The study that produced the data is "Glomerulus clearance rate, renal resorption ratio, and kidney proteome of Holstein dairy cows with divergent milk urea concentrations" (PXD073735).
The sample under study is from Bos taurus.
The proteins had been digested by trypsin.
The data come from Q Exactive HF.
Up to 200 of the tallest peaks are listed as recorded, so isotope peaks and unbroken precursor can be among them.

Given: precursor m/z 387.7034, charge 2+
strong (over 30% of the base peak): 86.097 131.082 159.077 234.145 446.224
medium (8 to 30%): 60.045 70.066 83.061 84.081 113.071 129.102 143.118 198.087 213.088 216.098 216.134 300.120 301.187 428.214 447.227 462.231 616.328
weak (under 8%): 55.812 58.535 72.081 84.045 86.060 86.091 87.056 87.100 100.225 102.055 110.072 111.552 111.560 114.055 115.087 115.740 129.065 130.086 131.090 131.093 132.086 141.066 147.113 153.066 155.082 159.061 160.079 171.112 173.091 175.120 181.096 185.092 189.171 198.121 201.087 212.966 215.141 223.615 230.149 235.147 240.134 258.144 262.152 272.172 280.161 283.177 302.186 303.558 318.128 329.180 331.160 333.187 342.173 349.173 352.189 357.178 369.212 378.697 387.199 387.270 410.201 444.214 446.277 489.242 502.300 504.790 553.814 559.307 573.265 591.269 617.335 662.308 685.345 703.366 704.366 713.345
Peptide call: ASGIPDSK [99%]
Mods: none | Formula: C32H55N9O13 | Mass error: +0.4 ppm | Matched intensity: 79% | Cleavages seen: 7 of 7 | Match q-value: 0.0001 | Source protein: NAD-dependent protein deacetylase (SIRT3, G5E521) | Protein's organism: Bos taurus | Neutral mass: 773.392 Da
Assignments:
147.113  y1 +K
234.145  y2 +S
349.173  y3 +D
446.224  y4 +P
223.615  y4^2
559.307  y5 +I
280.161  y5^2
616.328  y6 +G
703.366  y7 +S
352.189  y7^2
159.077  b2 +AS
216.098  b3 +G
329.180  b4 +I
129.102  y1-H2O
130.086  y1-NH3
216.134  y2-H2O
331.160  y3-H2O
428.214  y4-H2O
685.345  y7-H2O
141.066  b2-H2O
198.087  b3-H2O
131.082  a2
301.187  a4
378.697  parent-H2O^2
143.118  GI-CO internal
171.112  GI internal
185.092  PD-CO internal
213.088  PD internal
240.134  SGI-H2O internal
258.144  SGI internal
300.120  PDS internal
60.045  immonium S
70.066  immonium P
84.081  immonium K-NH3
86.097  immonium L/I
87.100  immonium L/I 13C
132.086  a2 13C
160.079  b2 13C
235.147  y2 13C
447.227  y4 13C
617.335  y6 13C
704.366  y7 13C